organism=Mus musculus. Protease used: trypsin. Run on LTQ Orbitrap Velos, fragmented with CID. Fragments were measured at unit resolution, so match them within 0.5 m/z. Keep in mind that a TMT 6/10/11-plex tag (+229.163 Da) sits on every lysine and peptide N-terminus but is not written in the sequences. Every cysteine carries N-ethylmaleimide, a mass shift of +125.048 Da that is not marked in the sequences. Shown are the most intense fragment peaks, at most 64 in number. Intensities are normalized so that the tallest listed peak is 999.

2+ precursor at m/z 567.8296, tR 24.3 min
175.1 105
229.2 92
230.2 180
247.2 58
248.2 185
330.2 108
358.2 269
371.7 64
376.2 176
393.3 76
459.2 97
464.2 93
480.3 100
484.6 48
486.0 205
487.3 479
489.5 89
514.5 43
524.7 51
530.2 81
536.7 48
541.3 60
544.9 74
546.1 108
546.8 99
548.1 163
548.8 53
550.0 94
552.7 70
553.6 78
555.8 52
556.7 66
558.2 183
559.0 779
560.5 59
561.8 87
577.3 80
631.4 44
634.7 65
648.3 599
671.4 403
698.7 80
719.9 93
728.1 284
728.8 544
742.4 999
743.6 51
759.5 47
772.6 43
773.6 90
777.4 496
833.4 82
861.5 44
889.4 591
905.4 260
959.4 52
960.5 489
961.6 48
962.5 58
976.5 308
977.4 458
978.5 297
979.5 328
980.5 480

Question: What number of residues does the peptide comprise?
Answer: Length: 8 residues.

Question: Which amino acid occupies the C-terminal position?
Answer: The residue is arginine (R).

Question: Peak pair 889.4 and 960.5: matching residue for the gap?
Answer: The gap equals 71.1 and corresponds to alanine (A), which has a residue mass of 71.0.

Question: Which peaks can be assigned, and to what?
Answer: 175.1 y(1); 393.3 y(3); 464.2 y(4); 577.3 y(5); 648.3 y(6); 777.4 y(7); 358.2 b(1); 487.3 b(2); 558.2 b(3); 671.4 b(4); 742.4 b(5); 889.4 b(6); 960.5 b(7); 376.2 y(3)-NH3; 631.4 y(6)-NH3; 759.5 y(7)-H2O; 541.3 b(3)-NH3; 330.2 a(1); 459.2 a(2); 530.2 a(3); 861.5 a(6); 559.0 prec-H2O^2; 743.6 b(5) iso1; 961.6 b(7) iso1

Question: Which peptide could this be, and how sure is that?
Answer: QEALAFAR (confident, 99%)

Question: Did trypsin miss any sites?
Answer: The peptide contains none.

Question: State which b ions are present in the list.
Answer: b1, b2, b3, b4, b5, b6 and b7.